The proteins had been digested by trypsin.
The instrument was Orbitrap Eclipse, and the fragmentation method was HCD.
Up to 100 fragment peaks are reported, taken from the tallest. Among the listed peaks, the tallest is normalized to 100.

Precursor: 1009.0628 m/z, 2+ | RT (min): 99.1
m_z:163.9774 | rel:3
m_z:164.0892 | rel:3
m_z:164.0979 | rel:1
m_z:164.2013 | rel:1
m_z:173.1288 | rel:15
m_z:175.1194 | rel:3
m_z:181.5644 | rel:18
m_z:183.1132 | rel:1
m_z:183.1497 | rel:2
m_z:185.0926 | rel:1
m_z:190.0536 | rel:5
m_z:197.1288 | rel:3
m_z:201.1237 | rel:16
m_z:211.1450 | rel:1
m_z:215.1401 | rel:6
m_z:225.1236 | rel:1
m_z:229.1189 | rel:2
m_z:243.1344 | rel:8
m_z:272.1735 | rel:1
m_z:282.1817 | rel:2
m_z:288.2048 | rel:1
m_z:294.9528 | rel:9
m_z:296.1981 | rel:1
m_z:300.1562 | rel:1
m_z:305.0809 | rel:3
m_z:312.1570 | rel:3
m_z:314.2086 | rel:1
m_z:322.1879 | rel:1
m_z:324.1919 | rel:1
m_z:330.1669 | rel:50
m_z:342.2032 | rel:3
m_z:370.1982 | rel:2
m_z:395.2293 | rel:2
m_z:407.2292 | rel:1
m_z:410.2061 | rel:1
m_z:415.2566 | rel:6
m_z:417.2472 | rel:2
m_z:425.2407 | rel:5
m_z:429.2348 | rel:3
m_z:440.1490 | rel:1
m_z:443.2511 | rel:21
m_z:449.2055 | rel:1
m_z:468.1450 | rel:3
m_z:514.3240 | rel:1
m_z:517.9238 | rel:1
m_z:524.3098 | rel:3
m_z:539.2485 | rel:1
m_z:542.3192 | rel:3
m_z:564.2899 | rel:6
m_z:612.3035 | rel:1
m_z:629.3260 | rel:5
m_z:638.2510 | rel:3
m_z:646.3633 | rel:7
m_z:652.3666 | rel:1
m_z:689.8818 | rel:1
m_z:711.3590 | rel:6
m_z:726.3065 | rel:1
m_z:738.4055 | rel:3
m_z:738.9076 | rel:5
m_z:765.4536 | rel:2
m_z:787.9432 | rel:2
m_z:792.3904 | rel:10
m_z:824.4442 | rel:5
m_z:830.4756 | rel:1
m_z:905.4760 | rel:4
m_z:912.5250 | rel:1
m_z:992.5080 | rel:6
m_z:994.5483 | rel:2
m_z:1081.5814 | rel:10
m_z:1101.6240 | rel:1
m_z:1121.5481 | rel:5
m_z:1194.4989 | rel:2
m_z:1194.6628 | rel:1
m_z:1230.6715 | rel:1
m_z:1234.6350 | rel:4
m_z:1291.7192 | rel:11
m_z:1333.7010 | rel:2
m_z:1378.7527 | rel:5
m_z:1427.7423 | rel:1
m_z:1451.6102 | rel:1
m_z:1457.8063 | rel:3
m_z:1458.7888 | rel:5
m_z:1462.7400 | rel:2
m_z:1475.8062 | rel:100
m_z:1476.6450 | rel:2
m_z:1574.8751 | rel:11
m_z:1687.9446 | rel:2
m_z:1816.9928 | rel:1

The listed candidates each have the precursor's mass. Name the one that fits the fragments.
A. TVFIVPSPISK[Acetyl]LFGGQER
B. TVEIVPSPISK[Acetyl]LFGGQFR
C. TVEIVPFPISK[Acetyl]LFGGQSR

The answer is B, TVEIVPSPISK[Acetyl]LFGGQFR. Matched b and y ions per candidate: 3 for A, 22 for B and 13 for C.

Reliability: confident, 99%
Peaks accounted for: 173.13 (a2+) | 175.12 (y1+) | 183.11 (b2-H2O+) | 183.15 (internal PI-CO) | 185.09 (internal PS) | 197.13 (internal VP) | 201.12 (b2+) | 211.15 (internal PI) | 215.14 (internal EI-CO) | 225.12 (internal EI-H2O) | 229.12 (internal VE) | 243.13 (internal EI) | 312.16 (b3-H2O+) | 322.19 (y2+) | 324.19 (internal VEI-H2O) | 330.17 (b3+) | 342.20 (internal VEI) | 395.23 (internal PSPI) | 415.26 (a4+) | 425.24 (b4-H2O+) | 443.25 (b4+) | 514.32 (a5+) | 524.31 (b5-H2O+) | 542.32 (b5+) | 564.29 (y5+) | 646.36 (y11++) | 652.37 (internal PSPISK[Acetyl]) | 689.88 (y12++) | 711.36 (y6+) | 738.41 (y13++) | 738.91 (y13++ isotope) | 787.94 (y14++) | 824.44 (y7+) | 994.55 (y8+) | 1081.58 (y9+) | 1194.66 (y10+) | 1291.72 (y11+) | 1378.75 (y12+) | 1457.81 (y13-H2O+) | 1458.79 (y13-NH3+) | 1475.81 (y13+) | 1574.88 (y14+) | 1687.94 (y15+) | 1816.99 (y16+)